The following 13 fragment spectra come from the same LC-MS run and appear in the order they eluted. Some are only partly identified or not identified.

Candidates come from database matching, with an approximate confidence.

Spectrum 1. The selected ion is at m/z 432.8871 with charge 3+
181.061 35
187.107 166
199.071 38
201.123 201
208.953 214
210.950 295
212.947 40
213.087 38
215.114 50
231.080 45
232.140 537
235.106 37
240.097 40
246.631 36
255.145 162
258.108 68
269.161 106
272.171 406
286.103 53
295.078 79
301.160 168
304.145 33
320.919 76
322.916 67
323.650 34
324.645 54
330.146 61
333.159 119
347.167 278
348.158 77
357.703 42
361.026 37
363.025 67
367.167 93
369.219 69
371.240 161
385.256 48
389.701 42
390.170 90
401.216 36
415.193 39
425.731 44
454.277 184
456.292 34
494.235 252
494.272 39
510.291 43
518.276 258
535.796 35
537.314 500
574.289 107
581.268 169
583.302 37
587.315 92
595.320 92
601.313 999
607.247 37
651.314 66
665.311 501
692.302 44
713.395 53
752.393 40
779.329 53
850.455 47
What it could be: no confident match

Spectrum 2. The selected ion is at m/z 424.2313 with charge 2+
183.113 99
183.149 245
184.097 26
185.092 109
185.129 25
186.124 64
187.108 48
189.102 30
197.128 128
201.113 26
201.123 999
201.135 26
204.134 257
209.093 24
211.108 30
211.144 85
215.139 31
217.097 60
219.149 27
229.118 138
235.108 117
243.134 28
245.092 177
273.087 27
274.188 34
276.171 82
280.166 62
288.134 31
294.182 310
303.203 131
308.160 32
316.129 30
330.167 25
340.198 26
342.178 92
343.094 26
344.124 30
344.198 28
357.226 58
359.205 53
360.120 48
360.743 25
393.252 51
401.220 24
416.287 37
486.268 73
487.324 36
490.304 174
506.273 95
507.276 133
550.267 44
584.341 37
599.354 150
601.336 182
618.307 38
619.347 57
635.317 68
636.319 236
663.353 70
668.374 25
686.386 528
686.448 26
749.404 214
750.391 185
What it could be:
* DLEPVFK, more likely than not
What each peak is: 201.12 is a2, 294.18 is y2, 601.34 is y5-18, 490.30 is y4, 229.12 is b2, 276.17 is y2-18, 619.35 is y5, 393.25 is y3, 211.11 is b2-18, 344.20 is int. PVF, 330.17 is a3

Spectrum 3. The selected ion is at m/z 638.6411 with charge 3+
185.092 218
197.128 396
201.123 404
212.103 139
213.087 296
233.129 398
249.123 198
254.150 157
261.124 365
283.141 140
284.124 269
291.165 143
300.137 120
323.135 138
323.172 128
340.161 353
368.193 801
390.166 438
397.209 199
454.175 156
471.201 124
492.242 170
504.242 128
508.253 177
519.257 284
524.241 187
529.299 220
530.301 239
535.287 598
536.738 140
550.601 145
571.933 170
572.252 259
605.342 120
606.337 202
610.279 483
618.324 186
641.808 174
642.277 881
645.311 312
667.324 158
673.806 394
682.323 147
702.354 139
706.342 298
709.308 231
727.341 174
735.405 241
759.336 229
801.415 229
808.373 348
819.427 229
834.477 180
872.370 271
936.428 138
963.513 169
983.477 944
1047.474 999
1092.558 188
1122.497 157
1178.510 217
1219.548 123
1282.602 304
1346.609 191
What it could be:
* VTPVGNPAMPMHM(ox)PFGSK, highly likely
* VTPVGNPAMPM(ox)HMPFGSK, less likely
The peaks do not settle the modification site.
What each peak is, assuming the first: 1047.47 is y9, 983.48 is y9-64, 368.19 is int. PVGN, 535.29 is y5, 201.12 is b2, 673.81 is y12(2+), 340.16 is int. GNPA, 1282.60 is y12-64, 759.34 is y14(2+), 1178.51 is y10, 1346.61 is y12, 524.24 is y9(2+), 618.32 is y6-64, 727.34 is y14-64(2+), 641.81 is y12-64(2+), 492.24 is y9-64(2+), 571.93 is y16(3+), 254.15 is int. PVG, 682.32 is y6, 291.17 is y3, 283.14 is int. NPA, 300.14 is int. PAM

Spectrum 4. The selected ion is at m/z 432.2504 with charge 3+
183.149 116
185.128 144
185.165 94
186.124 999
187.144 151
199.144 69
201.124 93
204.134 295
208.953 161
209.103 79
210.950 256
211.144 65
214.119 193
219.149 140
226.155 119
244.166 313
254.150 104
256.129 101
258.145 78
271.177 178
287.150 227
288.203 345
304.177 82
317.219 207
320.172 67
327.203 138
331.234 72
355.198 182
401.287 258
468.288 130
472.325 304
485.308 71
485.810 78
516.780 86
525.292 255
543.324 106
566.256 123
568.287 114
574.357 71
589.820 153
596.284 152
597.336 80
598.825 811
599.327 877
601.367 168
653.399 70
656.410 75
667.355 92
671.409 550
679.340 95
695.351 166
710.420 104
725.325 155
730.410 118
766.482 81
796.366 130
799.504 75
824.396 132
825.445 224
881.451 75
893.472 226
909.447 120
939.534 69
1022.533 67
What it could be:
* VVGTLDLEHALK, highly likely
What each peak is: 825.45 is y7, 589.82 is y11-17(2+), 468.29 is y4, 710.42 is y6, 597.34 is y5, 331.23 is y3, 199.14 is b2
Further peaks fit a co-eluting peptide: VFRYEEAILR, 3+, precursor 432.58. Ions: 288.20 is y2, 401.29 is y3, 472.33 is y4, 601.37 is y5, 695.35 is b5, 730.41 is y6, 824.40 is b6, 893.47 is y7

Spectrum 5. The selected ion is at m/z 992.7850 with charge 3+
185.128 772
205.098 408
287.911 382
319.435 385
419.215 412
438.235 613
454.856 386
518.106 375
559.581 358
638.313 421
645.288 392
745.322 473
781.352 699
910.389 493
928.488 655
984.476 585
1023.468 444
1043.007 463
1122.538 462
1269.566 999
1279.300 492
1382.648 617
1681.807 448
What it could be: no reliable match

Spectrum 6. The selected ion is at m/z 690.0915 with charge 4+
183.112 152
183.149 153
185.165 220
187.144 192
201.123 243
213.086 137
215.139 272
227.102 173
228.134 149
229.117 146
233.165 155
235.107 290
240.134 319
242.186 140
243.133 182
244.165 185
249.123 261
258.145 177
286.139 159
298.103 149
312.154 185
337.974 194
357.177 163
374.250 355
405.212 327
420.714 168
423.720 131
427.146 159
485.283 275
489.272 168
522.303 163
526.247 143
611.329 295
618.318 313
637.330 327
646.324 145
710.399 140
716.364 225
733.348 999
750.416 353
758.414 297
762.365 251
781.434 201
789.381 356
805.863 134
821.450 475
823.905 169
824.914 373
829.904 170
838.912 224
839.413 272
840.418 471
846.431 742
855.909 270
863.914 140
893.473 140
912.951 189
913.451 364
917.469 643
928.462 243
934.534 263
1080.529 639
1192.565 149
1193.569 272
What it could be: not identified

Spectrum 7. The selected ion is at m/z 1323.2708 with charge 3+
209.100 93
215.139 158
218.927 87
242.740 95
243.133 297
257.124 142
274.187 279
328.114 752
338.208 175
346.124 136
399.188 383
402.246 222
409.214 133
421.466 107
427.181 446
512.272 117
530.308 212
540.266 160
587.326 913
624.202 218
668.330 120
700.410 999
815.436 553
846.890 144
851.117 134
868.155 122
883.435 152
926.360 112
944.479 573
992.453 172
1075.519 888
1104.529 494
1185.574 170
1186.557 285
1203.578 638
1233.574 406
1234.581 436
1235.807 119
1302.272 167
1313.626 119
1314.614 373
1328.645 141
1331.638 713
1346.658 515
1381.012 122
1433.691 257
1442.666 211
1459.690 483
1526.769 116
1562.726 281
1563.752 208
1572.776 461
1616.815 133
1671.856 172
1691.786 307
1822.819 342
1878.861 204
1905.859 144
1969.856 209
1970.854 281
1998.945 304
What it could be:
* ELIAENRYDEISEEMM(ox)PDDVLQQQMEDLGQQVR, highly likely
* ELIAENRYDEISEEM(ox)MPDDVLQQQMEDLGQQVR, less likely
The peaks do not settle the modification site.
What each peak is, assuming the first: 700.41 is y6, 587.33 is y5, 1075.52 is y9, 328.11 is int. PDD, 1331.64 is y11, 1203.58 is y10, 944.48 is y8, 815.44 is y7, 1346.66 is b11, 1104.53 is b9, 1459.69 is y12, 1572.78 is y13, 427.18 is int. PDDV, 1234.58 is b10 iso1, 1233.57 is b10, 1314.61 is y11-17, 1822.82 is b15, 1691.79 is b14, 1998.95 is y17, 243.13 is b2, 1186.56 is y10-17, 1562.73 is b13, 1970.85 is b16 iso1, 274.19 is y2, 1433.69 is b12, 402.25 is y3, 530.31 is y4, 1442.67 is y12-17, 1969.86 is b16, 338.21 is b3-18, 1671.86 is y14, 1185.57 is y10-18, 540.27 is int. PDDVL, 215.14 is a2, 1905.86 is b16-64, 257.12 is int. QQ, 1328.65 is b11-18, 346.12 is int. SEE, 1313.63 is y11-18

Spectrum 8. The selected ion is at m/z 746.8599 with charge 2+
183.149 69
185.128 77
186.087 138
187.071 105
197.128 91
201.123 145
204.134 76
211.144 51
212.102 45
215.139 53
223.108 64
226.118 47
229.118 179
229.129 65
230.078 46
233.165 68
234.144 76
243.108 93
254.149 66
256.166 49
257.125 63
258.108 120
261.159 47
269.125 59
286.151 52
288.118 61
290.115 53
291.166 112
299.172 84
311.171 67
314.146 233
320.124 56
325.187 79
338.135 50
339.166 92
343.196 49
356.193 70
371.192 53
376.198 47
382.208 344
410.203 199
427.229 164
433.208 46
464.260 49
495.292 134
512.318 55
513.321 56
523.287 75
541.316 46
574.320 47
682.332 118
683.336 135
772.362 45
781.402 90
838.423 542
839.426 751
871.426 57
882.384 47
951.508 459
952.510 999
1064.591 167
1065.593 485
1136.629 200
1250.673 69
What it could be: unassigned
A peptide near this m/z would explain some peaks: LGANAILGVSMAFAR, 2+, precursor 745.91. Ions: 356.19 is b4, 427.23 is b5, 464.26 is y4, 682.33 is y6, 781.40 is y7, 838.42 is y8, 951.51 is y9, 1064.59 is y10

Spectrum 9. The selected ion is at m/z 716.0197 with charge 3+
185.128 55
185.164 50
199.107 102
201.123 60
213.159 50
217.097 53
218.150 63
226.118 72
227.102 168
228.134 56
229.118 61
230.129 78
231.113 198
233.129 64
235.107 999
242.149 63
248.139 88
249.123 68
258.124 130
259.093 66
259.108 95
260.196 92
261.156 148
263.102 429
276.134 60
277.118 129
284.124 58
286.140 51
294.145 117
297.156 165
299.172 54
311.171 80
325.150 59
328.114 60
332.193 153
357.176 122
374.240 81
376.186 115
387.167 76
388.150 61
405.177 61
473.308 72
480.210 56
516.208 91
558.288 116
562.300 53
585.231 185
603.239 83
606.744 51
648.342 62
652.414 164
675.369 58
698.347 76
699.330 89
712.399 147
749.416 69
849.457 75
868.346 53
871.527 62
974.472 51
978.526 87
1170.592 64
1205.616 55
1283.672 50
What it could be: no reliable match

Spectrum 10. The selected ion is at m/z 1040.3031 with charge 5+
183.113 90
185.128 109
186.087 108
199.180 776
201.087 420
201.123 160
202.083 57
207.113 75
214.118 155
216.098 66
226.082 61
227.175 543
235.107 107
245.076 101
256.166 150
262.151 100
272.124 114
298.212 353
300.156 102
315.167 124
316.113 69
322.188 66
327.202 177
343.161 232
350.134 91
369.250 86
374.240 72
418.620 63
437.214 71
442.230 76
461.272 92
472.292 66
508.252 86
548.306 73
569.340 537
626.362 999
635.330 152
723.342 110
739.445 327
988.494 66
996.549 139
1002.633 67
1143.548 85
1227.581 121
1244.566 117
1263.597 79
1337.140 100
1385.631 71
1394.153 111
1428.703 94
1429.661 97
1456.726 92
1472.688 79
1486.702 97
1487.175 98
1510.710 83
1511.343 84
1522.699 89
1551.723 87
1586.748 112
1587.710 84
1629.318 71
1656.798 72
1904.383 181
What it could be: unknown

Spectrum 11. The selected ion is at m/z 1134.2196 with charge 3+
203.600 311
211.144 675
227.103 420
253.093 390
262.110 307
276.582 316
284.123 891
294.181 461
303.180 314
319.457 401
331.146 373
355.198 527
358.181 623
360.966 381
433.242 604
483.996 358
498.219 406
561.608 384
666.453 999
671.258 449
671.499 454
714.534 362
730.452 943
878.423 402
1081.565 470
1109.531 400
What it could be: none found

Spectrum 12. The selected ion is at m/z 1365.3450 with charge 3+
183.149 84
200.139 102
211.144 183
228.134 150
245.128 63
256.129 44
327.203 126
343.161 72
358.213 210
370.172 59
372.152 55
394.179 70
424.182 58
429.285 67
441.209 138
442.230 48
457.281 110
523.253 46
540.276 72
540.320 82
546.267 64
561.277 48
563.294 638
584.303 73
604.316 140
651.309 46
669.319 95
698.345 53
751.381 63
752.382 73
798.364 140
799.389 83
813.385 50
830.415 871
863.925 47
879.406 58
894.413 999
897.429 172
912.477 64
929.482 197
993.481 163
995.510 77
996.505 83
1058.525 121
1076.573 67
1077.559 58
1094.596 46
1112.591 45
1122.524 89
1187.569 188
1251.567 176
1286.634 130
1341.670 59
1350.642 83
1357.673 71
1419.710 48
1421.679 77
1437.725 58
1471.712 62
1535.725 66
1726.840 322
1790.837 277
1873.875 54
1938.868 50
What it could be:
* NLVQENTLTVNDLVFPLFVM(ox)PGTNAVEEVPSM(ox)PGSFR, highly likely
What each peak is: 894.41 is y8, 830.42 is y8-64, 563.29 is y5, 1726.84 is y17-64, 1790.84 is y17, 358.21 is int. FPL, 929.48 is y9-64, 1187.57 is y11-64, 211.14 is int. PL, 1251.57 is y11, 993.48 is y9, 228.13 is b2, 604.32 is int. PLFVM(ox), 441.21 is int. PGTNA, 1286.63 is y12-64, 327.20 is b3, 1058.53 is y10-64, 457.28 is int. LVFP, 200.14 is a2, 1122.52 is y10, 183.15 is int. PL-28, 1350.64 is y12, 996.51 is b9-17, 799.39 is b7, 995.51 is b9-18, 1421.68 is y13, 584.30 is b5, 343.16 is int. NDL, 540.28 is int. PGTNAV, 1357.67 is y13-64, 394.18 is int. FVM(ox), 1535.73 is y14, 546.27 is y5-17, 912.48 is b8, 245.13 is int. FP, 1471.71 is y14-64, 370.17 is int. PGTN, 1341.67 is b12, 1437.73 is b13-17, 372.15 is int. QEN, 1873.88 is y18-64, 698.35 is b6, 442.23 is int. VNDL, 1112.59 is b10, 256.13 is int. PGT

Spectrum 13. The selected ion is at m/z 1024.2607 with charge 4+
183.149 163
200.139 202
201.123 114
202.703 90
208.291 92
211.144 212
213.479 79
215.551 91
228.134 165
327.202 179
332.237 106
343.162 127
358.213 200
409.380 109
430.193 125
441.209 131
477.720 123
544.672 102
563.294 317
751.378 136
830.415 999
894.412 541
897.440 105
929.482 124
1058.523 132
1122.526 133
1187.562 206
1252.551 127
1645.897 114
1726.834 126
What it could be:
* NLVQENTLTVNDLVFPLFVM(ox)PGTNAVEEVPSM(ox)PGSFR, about even
What each peak is: 830.42 is y8-64, 894.41 is y8, 563.29 is y5, 1187.56 is y11-64, 200.14 is a2, 358.21 is int. FPL, 327.20 is b3, 228.13 is b2, 1122.53 is y10, 1058.52 is y10-64, 441.21 is int. PGTNA, 343.16 is int. NDL, 1726.83 is y17-64, 430.19 is int. TVND, 929.48 is y9-64

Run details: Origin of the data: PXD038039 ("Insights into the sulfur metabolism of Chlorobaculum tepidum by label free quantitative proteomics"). This one is from Chlorobaculum tepidum TLS. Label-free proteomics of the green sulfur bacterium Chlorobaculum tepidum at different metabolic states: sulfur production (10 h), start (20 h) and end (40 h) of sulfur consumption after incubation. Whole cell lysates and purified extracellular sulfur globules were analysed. Lysis in S-TRAP buffer, TCEP/IAA, S-TRAP digestion, C18 desalting; nanoLC (C18, 45 min gradient for globules, 180 min for cells) on Orbitrap Fusion Lumos, DDA, HCD. Sample conditions: material: whole cell lysate; time: 20 hours post incubation. Digestion enzyme: trypsin. Fragmentation method: HCD.